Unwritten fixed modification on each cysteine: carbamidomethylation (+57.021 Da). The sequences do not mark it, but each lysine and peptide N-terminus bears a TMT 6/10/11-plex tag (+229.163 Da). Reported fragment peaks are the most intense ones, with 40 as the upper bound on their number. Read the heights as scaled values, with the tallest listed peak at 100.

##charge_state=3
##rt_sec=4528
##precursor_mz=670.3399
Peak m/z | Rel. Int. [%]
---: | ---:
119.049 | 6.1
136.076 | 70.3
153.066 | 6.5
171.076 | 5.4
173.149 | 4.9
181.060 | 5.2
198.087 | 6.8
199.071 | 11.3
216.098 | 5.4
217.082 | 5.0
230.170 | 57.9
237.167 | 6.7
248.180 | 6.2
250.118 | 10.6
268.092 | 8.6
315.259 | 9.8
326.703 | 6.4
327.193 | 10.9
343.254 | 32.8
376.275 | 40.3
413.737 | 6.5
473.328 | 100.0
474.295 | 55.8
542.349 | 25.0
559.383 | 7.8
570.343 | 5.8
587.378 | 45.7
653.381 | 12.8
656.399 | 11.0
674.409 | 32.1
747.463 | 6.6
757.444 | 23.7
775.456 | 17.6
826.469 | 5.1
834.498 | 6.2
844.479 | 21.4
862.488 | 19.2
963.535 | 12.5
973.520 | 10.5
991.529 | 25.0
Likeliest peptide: LMLSTSEYSQS[Phospho]PK
Chance of being right: 95%
Other contenders: nothing close
Molecular formula: C79[13C]8H144N17[15N]2O30PS; Monoisotopic mass: 2007.9994 Da; Explained intensity: 87%; Cleavages seen: 9 of 12; Observed mass: 2007.998 Da; Residues whose order the peaks leave open: Y8-S11
Peak identities: immonium Y (136.08), int(SQ-H2O) (198.09), int(SE-H2O) (199.07), int(SQ) (216.10), int(SE) (217.08), intact tag (230.17), y2++ (237.17), a1 (315.26), b1 (343.25), y1 (376.28), y2 (473.33), b2 (474.30), y3-H3PO4 (542.35), a3 (559.38), b3 (587.38), b4-H2O (656.40), b4 (674.41), a5 (747.46), b5-H2O (757.44), b5 (775.46), a6 (834.50), b6-H2O (844.48), b6 (862.49), a7 (963.54), b7-H2O (973.52), b7 (991.53)

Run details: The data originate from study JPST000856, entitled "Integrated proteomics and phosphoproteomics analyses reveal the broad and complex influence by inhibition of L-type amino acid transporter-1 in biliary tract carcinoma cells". Source organism: Homo sapiens. Peptides were generated by digestion with trypsin. The mass spectrometer used for acquisition was Q Exactive.